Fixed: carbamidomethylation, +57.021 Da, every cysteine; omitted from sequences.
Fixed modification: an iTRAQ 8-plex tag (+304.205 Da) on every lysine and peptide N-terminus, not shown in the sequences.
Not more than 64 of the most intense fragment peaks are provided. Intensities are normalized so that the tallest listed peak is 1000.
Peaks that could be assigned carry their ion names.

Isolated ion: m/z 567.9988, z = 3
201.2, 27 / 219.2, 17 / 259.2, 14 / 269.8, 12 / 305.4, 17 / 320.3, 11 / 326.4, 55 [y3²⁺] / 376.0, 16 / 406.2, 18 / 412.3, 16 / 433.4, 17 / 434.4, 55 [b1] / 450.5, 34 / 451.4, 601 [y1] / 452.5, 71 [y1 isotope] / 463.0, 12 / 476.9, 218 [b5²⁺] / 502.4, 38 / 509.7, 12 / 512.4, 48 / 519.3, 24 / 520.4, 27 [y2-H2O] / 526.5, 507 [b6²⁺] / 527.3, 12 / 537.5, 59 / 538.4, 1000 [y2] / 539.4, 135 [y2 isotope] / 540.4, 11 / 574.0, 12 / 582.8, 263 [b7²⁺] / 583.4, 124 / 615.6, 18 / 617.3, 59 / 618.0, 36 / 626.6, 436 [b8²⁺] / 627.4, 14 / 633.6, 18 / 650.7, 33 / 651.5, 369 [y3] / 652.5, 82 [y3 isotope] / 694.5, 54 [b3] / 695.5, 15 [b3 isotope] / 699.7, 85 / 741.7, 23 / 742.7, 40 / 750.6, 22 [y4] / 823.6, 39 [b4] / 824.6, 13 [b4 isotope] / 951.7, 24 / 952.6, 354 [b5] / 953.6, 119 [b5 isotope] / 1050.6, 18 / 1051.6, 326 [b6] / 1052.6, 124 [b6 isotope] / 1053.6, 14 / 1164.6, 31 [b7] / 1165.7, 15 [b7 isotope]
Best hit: ELFEEVISK (confidence 99%)
Calculated mass: 1700.9810 Da | Precursor error: -3.8 ppm | Share of listed intensity explained: 84% | Backbone bonds with an ion: 7 of 8 | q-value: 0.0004 | From protein: Ubiquitin conjugation factor E4 (Ube4b, A0A8I6GAW9) | Protein positions: 1267-1275 | Precursor neutral mass: 1700.975 Da

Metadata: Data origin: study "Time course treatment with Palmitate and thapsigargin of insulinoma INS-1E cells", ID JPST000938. Organism of origin: Rattus rattus. Digestion protease: trypsin. These are CID spectra acquired on LTQ Orbitrap Velos. Low-resolution MS/MS; allow 0.5 m/z on fragment masses.